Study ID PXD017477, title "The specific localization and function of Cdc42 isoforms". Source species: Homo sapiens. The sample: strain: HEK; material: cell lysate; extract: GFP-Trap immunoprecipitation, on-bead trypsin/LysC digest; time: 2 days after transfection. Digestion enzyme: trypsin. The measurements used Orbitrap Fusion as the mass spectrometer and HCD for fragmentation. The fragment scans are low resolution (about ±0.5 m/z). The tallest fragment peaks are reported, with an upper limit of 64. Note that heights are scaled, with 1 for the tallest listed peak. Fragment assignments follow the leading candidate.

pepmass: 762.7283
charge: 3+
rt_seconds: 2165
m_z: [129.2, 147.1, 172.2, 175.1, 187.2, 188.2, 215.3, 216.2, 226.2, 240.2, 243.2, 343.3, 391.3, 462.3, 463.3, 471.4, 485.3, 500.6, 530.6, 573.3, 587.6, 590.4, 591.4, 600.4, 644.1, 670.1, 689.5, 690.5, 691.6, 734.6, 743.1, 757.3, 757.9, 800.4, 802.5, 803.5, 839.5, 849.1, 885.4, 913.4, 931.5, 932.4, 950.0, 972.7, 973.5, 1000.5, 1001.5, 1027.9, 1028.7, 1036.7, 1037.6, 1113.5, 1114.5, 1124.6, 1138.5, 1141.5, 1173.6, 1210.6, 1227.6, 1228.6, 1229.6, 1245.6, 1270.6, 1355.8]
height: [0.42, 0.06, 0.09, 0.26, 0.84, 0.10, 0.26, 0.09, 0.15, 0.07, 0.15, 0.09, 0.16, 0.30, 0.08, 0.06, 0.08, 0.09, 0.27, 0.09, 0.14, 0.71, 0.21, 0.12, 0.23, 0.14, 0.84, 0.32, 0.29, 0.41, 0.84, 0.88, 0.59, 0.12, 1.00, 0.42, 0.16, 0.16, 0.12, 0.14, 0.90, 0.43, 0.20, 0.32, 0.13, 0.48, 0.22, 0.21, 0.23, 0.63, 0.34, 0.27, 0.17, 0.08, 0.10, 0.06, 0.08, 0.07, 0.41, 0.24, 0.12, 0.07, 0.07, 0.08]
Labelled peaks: 175.1 is y1 +R; 391.3 is y3 +SE; 462.3 is y4 +A; 590.4 is y5 +Q; 689.5 is y6 +V; 802.5 is y7 +L; 931.5 is y8 +E; 530.6 is y9^2 +K; 1173.6 is y10 +N; 587.6 is y10^2; 644.1 is y11^2 +L; 972.7 is y16^2; 1036.7 is y17^2 +Q; 215.3 is b2 +TL; 343.3 is b3 +Q; 172.2 is b3^2; 471.4 is b4 +Q; 600.4 is b5 +E; 885.4 is b7 +RE; 1000.5 is b8 +D; 500.6 is b8^2; 1113.5 is b9 +L; 1227.6 is b10 +N; 1355.8 is b11 +K; 743.1 is b12^2 +E; 849.1 is b14^2 +LV; 573.3 is y5-NH3; 1210.6 is b10-NH3; 187.2 is a2; 913.4 is b15^2 or y8-H2O; 463.3 is y4+i; 591.4 is y5+i; 690.5 is y6+i; 803.5 is y7+i; 932.4 is y8+i; 1001.5 is b8+i; 1114.5 is b9+i; 1228.6 is b10+i
Rank 1: TLQQEREDLNKELVQASER
Match confidence: high, 99%
Mods: none; Formula: C94H160N30O36; Error: +0.8 ppm; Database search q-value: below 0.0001; Protein: Serine/threonine-protein kinase MRCK alpha (CDC42BPA, Q5VT25); Residues the ladder does not order: T1-L2, R6-E7, S17-E18